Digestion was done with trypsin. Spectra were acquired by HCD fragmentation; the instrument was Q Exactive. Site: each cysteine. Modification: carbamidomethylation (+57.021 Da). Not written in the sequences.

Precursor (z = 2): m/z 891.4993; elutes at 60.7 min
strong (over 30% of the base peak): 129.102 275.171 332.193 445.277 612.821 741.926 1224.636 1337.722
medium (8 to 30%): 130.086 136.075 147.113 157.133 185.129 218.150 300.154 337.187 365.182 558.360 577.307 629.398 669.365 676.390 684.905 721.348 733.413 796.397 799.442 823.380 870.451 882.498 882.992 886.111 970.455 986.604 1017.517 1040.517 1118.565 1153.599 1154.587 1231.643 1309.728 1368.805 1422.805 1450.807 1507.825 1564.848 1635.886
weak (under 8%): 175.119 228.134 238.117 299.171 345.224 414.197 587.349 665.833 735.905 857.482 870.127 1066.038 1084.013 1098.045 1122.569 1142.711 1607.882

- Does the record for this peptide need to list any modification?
  No reportable modification.

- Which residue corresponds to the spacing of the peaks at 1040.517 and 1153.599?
  The gap amounts to 113.082; the matching residue is leucine or isoleucine (L/I) at residue mass 113.084.

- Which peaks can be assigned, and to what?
  147.113 y1 +K; 218.150 y2 +A; 275.171 y3 +G; 332.193 y4 +G; 445.277 y5 +L; 558.360 y6 +I; 629.398 y7 +A; 986.604 y10 +PFL; 1142.711 y11 +R; 1368.805 y13 +PE; 684.905 y13(2+); 741.926 y14(2+) +N; 799.442 y15(2+) +D; 185.129 b2 +AL; 300.154 b3 +D; 414.197 b4 +N; 796.397 b7 +PER; 1040.517 b9 +PF; 1153.599 b10 +L; 577.307 b10(2+); 1224.636 b11 +A; 612.821 b11(2+); 1337.722 b12 +I; 669.365 b12(2+); 1450.807 b13 +L; 1507.825 b14 +G; 1564.848 b15 +G; 1635.886 b16 +A; 129.102 y1-H2O; 130.086 y1-NH3; 676.390 y13-NH3(2+); 733.413 y14-NH3(2+); 157.133 a2; 1309.728 a12; 1422.805 a13; 1607.882 a16; 882.498 p-H2O(2+); 882.992 p-NH3(2+); 228.134 internal LGG; 299.171 internal LGGA

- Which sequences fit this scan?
  #1 ALDNPERPFLAILGGAK - 0.99